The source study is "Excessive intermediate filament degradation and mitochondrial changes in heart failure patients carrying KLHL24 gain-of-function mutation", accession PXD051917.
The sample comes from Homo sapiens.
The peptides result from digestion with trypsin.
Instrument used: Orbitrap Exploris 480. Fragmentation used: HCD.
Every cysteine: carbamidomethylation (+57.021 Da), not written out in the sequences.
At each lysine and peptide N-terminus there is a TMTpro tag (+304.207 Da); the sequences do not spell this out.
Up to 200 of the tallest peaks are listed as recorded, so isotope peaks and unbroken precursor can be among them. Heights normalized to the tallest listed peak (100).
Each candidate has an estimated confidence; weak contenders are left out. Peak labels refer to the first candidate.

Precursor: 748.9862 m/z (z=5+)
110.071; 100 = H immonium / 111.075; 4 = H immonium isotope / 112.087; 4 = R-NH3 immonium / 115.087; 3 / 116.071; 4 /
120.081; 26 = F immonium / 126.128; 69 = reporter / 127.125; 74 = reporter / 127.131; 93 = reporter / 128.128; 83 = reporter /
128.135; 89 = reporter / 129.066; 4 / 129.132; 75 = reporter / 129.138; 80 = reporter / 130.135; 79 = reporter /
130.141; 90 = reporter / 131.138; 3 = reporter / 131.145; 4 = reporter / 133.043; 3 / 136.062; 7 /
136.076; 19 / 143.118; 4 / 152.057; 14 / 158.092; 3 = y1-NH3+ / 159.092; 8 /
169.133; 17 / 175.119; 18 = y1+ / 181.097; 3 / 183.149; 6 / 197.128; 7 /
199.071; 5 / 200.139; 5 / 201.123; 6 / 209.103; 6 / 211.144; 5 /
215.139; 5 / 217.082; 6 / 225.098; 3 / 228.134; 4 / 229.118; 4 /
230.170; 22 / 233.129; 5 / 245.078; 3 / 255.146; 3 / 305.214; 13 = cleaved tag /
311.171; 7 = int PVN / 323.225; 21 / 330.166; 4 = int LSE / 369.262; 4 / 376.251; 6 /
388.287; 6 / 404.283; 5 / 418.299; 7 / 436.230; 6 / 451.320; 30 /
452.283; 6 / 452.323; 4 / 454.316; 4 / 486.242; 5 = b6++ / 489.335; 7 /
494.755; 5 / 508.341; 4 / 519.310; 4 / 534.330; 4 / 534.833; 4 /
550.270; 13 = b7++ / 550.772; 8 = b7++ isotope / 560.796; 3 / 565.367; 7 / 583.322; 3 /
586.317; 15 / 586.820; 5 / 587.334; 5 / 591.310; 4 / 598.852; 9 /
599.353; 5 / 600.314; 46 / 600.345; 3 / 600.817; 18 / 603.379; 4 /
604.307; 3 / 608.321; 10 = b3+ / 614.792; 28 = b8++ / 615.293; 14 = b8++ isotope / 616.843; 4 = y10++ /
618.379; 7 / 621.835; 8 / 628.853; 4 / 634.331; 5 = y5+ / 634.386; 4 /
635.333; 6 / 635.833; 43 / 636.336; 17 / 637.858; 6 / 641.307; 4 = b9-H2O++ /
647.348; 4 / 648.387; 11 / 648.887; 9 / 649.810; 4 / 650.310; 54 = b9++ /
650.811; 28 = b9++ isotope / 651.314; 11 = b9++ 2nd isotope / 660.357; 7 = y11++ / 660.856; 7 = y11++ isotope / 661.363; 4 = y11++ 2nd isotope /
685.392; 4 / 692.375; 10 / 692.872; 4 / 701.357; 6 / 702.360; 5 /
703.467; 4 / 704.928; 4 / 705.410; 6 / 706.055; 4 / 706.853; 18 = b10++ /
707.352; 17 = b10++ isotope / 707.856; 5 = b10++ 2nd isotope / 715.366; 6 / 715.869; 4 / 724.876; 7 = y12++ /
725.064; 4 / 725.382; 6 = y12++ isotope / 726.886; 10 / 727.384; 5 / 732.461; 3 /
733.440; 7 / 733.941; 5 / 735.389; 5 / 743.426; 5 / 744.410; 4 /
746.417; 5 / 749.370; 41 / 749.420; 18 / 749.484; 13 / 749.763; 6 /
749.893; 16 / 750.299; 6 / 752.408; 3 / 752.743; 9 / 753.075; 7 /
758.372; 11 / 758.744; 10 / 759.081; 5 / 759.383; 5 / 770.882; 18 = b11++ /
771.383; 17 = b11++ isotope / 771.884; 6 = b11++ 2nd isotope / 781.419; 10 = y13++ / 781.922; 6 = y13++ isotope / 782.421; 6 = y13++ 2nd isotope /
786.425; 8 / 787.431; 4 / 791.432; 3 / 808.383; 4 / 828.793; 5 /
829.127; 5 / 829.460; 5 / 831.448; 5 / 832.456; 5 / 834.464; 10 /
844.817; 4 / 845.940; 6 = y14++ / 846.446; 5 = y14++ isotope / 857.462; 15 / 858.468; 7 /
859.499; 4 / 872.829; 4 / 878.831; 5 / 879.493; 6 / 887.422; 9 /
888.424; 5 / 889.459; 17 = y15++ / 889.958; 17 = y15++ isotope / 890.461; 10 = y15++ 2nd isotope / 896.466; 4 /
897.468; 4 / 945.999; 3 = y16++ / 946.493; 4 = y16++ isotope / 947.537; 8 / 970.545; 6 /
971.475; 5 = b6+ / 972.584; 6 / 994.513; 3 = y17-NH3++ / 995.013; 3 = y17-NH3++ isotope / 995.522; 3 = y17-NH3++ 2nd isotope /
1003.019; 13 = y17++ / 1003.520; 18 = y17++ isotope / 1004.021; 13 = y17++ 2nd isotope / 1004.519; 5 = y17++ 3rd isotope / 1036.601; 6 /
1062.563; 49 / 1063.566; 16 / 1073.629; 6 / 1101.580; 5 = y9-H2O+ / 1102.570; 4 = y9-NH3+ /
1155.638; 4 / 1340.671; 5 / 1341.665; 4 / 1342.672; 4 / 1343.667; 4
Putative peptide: SSEPEHQEALQPVNLSELESIVTERPQFSR, high, 99%
Modifications: only the fixed ones
Calculated mass: 3739.8978 Da
Share of listed intensity explained: 56%
Backbone bonds with an ion: 17 of 29
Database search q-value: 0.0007
Taxon: Homo sapiens
Residues whose order the peaks leave open: S1-E3, P4-H6, P12-V13, I21-R25, P26-S29